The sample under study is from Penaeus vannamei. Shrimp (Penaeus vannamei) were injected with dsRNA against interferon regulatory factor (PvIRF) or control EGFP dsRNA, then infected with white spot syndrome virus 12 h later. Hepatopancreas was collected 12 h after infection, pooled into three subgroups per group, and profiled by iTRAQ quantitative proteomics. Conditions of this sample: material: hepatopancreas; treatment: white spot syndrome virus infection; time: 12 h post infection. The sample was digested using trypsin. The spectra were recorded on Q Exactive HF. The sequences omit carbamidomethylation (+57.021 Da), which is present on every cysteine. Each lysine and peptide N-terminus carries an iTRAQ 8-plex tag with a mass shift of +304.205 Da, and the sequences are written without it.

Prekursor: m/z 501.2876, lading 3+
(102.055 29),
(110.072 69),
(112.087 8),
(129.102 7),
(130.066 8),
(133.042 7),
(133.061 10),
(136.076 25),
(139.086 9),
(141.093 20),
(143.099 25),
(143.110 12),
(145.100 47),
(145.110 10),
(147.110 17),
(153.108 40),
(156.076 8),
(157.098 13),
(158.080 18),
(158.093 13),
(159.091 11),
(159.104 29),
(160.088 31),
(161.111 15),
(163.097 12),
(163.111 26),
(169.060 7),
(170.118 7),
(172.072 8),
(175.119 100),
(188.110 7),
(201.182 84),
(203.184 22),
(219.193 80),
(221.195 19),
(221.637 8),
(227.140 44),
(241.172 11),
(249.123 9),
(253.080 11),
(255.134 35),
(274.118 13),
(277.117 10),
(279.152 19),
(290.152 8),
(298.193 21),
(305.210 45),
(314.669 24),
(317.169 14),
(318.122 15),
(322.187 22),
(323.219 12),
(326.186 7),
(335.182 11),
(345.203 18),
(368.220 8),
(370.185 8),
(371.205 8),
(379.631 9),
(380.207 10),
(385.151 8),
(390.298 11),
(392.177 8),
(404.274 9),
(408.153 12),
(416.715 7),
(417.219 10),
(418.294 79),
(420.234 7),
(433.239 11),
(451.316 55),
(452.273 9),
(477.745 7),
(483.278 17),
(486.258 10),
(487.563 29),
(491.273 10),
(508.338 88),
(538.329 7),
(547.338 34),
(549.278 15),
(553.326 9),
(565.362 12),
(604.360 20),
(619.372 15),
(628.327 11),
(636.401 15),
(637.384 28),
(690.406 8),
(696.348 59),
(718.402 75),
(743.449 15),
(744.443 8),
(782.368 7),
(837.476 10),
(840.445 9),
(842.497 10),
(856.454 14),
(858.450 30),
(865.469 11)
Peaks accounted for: 451.316 [y1 +K], 508.338 [y2 +G], 637.384 [y3 +E], 418.294 [b1 +L], 547.338 [b2 +E], 604.360 [b3 +G], 718.402 [b4 +N], 865.469 [b5 +F], 619.372 [y3-18], 390.298 [a1], 690.406 [a4], 837.476 [a5], 102.055 [imm. E], 305.210 [intact tag]
ID: LEGNFEGK 99%
Modifications: only the fixed ones
Molecular formula: C53[13C]14H108N16[15N]2O20
Calculated monoisotopic mass: 1500.8398 Da
Matched intensity: 25%
Source protein: Titin (C7M84_010820, A0A3R7NZ48)
Taxon: Penaeus vannamei
Neutral mass: 1500.841 Da